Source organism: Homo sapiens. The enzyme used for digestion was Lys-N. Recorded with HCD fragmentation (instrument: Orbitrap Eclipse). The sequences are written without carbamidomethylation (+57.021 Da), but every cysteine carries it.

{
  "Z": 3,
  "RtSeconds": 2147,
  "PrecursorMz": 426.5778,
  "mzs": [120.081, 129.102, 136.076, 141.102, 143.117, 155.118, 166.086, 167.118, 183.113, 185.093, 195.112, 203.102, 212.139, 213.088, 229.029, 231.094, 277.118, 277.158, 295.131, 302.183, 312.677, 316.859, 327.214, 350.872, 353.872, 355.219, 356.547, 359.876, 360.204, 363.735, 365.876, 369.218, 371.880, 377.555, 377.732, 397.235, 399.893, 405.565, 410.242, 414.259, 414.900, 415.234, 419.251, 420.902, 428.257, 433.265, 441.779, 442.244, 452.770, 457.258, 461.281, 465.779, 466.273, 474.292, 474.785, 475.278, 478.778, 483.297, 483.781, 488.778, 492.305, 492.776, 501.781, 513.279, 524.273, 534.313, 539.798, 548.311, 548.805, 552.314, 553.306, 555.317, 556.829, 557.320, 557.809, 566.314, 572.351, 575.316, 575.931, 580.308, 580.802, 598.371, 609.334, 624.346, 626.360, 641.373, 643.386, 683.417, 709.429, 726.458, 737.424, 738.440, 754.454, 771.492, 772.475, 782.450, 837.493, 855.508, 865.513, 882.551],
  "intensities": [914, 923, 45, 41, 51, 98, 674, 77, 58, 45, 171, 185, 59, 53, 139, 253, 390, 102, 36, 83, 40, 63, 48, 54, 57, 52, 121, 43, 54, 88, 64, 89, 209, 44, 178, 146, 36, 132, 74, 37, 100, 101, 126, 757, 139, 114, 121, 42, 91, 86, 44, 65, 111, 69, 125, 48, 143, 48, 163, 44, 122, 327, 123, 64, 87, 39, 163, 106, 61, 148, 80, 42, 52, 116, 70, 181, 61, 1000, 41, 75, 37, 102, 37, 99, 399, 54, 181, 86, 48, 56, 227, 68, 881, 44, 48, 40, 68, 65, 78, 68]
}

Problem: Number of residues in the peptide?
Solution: A total of 11 residues.

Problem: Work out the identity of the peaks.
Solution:
166.086: y1 +F
295.131: y2 +E
524.273: y4 +KT
539.798: y9++
360.204: y9+++
575.316: y10++ +A
641.373: b6
754.454: b7 +L
377.732: b7++
882.551: b8 +K
441.779: b8++
492.305: b9++ +T
556.829: b10++ +E
277.118: y2-H2O
566.314: y10-H2O++
183.113: b2-NH3
141.102: b3-H2O++
553.306: b5-NH3
277.158: b5-NH3++
624.346: b6-NH3
312.677: b6-NH3++
737.424: b7-NH3
369.218: b7-NH3++
433.265: b8-NH3++
483.297: b9-H2O++
548.311: b10-NH3++
726.458: a7
420.902: parent-NH3+++
327.214: AVR internal
442.244: AVRD internal
120.081: immonium F

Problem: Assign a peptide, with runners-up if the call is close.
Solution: KAVRDALKTEF
Conf.: 0.99